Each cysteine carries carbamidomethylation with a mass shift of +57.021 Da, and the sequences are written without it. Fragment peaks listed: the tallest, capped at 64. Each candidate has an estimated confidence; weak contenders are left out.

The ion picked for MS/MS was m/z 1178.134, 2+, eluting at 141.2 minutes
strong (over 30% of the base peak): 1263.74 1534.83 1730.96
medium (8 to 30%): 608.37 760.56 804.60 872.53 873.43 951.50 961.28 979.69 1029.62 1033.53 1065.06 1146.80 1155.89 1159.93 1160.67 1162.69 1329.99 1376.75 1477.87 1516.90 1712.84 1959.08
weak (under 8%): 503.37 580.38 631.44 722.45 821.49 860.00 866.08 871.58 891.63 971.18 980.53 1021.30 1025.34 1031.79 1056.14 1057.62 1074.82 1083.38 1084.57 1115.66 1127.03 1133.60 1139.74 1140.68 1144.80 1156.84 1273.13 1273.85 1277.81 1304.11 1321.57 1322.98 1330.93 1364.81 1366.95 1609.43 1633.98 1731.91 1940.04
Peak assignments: none made
Top hit: none found

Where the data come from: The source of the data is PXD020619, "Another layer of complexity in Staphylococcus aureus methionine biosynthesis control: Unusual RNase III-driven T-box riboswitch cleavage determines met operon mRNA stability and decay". The origin of the sample is Staphylococcus aureus subsp. aureus str. Newman. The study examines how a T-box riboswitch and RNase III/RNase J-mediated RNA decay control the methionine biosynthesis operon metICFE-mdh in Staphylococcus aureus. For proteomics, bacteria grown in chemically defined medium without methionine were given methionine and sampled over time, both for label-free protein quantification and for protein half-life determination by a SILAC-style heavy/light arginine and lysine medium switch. Experimental condition: strain: Newman; material: cells; medium: chemically defined medium without methionine; treatment: methionine addition after methionine deprivation; dose: 10 mM methionine; time: 240 min after methionine addition; method: Orbitrap Elite, label-free. Proteolysis was carried out with trypsin. Fragmentation technique: CID. Fragment m/z values are accurate only to about 0.5.